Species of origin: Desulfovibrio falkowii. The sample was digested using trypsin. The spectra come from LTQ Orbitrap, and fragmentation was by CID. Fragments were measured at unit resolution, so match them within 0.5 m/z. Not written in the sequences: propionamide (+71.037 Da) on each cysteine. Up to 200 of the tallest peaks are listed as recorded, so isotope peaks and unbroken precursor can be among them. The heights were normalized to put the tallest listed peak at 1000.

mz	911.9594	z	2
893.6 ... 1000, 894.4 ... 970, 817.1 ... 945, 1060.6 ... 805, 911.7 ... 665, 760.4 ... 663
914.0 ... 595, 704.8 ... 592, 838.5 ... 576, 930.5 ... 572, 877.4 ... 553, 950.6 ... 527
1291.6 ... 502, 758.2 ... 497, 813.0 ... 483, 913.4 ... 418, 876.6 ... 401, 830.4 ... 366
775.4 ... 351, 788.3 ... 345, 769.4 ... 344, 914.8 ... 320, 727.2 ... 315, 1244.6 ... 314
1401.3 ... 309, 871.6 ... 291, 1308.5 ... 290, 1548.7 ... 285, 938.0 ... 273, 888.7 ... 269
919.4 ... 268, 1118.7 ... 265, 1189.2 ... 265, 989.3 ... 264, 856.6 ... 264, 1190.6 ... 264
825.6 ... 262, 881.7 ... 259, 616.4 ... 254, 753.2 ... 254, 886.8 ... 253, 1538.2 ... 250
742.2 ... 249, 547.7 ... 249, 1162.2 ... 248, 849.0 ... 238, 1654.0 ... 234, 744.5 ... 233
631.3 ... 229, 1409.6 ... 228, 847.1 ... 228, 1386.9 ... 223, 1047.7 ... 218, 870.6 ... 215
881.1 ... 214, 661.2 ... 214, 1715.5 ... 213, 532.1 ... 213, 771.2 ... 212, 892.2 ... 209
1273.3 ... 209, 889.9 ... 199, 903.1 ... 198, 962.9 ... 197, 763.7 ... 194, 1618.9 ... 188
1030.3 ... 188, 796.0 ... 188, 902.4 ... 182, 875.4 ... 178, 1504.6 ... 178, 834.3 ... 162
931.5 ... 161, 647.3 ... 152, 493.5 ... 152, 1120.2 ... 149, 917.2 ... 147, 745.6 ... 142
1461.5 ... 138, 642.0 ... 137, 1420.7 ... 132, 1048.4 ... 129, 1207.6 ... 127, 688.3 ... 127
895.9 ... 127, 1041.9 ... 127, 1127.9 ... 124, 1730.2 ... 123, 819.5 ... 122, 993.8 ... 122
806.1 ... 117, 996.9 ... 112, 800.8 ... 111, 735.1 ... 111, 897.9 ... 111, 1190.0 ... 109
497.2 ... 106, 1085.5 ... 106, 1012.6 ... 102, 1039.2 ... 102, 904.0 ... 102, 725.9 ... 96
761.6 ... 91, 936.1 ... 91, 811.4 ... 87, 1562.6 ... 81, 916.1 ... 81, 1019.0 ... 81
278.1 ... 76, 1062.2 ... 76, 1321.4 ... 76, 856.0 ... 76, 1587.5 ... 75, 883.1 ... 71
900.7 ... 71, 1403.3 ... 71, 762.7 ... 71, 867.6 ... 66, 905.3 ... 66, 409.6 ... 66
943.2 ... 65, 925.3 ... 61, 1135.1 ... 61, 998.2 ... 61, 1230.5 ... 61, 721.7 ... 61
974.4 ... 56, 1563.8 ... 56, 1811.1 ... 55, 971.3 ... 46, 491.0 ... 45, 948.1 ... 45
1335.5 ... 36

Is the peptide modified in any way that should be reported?
No.

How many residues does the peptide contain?
The peptide is 16 residues long.

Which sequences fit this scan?
- TALQTTFATLNEEQQK: very high, 99%

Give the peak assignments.
1060.6 is y9, 1291.6 is b12, 775.4 is y6, 769.4 is y13(2+), 1308.5 is y11, 1548.7 is b14, 989.3 is y8, 616.4 is b6, 1409.6 is y12, 661.2 is y5, 532.1 is y4, 903.1 is precursor-18(2+), 834.3 is b8, 1420.7 is b13, 1048.4 is b10, 1207.6 is y10, 497.2 is b5-18